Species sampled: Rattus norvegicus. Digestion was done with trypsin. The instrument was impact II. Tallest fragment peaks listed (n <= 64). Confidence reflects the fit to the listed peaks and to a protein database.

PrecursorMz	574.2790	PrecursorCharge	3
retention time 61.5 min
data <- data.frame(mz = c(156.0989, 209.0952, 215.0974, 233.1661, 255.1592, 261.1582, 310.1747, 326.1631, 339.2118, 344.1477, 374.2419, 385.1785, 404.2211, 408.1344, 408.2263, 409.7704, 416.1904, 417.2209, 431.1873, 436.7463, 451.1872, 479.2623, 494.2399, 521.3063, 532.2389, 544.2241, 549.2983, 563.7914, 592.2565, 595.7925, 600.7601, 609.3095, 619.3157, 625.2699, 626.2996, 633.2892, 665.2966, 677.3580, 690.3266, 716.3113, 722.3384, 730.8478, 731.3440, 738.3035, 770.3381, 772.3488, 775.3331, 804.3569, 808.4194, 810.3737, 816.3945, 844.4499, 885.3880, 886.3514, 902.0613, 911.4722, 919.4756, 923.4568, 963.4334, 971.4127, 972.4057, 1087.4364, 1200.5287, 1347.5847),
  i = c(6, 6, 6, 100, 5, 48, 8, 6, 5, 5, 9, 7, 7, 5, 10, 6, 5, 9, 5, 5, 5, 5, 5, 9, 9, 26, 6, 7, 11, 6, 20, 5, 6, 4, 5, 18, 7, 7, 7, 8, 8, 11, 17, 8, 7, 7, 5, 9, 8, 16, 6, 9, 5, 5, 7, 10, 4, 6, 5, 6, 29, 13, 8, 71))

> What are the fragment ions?
417.2209 y3 +NQR | 532.2389 y4 +D | 633.2892 y5 +T | 770.3381 y6 +H | 885.3880 y7 +D | 972.4057 y8 +S | 1087.4364 y9 +D | 544.2241 y9++ | 1200.5287 y10 +I | 600.7601 y10++ | 1347.5847 y11 +F | 730.8478 y12++ +I | 804.3569 y13++ +F | 261.1582 b2 +LF | 374.2419 b3 +I | 521.3063 b4 +F | 592.2565 y10-NH3++ | 665.2966 y11-H2O++ | 722.3384 y12-NH3++ | 233.1661 a2 | 408.2263 internal-FIF | 731.3440 y12++ isotope

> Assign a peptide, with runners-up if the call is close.
LFIFIDSDHTDNQR (high, 99%)

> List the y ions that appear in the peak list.
y3, y4, y5, y6, y7, y8, y9, y10, y11, y12 and y13.

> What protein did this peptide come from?
Protein disulfide-isomerase (P4hb, P04785), residues 289 to 302.

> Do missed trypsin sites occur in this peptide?
There are none.